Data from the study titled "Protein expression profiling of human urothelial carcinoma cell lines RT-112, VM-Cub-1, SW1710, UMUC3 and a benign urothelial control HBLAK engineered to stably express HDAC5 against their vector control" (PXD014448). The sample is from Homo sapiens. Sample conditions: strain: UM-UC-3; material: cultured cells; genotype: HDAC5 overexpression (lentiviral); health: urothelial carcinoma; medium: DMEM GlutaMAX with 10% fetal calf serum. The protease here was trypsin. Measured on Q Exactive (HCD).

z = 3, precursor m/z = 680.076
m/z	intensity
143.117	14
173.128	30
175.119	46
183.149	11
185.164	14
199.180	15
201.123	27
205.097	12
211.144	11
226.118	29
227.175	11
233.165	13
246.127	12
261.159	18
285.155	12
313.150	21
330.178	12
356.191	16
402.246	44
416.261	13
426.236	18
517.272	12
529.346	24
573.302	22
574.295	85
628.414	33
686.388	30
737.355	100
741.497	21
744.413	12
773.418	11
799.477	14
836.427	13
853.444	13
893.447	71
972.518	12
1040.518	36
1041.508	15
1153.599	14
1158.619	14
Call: IPSLIKDGLSC(+57.02)LIVLLQR
Assignment confidence: fairly high
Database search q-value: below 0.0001 | Source protein: HEAT repeat-containing protein 1 (HEATR1, Q9H583) | Position in protein: 293-310 | Observed mass: 2037.206 Da | Residues whose order the peaks leave open: I1-P2, S3-L12, L16-Q17
Explained peaks:
y1	175.12
a2	183.15
b2	211.14
y3	416.26
y4	529.35
y5	628.41
y6	741.50